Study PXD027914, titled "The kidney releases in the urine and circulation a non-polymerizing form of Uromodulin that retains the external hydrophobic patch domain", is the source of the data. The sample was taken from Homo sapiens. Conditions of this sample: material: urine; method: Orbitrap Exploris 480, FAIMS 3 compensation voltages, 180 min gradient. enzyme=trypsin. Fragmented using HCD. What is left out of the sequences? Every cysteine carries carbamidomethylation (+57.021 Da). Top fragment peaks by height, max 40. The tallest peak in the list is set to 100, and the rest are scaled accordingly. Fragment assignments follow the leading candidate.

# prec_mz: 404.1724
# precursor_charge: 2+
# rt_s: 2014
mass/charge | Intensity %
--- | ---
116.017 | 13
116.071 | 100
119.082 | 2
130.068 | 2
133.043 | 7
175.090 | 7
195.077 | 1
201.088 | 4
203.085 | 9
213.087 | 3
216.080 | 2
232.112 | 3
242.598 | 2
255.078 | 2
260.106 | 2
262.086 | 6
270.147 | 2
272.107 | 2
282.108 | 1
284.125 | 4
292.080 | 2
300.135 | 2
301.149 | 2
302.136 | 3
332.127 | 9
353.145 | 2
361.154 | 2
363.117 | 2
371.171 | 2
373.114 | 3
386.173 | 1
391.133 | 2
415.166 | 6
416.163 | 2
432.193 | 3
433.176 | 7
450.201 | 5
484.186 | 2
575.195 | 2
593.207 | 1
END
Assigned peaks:
y1 +P: 116.071
b2 +MA: 203.085
b3 +E: 332.127
b4 +T: 433.176
b5 +C: 593.207
b4-H2O: 415.166
b5-H2O: 575.195
a2: 175.090
int. AE: 201.088
int. CV-CO: 232.112
int. CV: 260.106
int. TC: 262.086
int. AET-H2O: 284.125
int. AET: 302.136
int. TCV: 361.154
immonium C(cam): 133.043
Match: MAETCVP, fairly confident, 95%
Calculated monoisotopic mass: 806.3303 Da
Explained intensity: 74%
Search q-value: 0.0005
Protein: Uromodulin (UMOD, P07911)
Species: Homo sapiens
Measured neutral mass: 806.330 Da
Specificity: one end was not made by the enzyme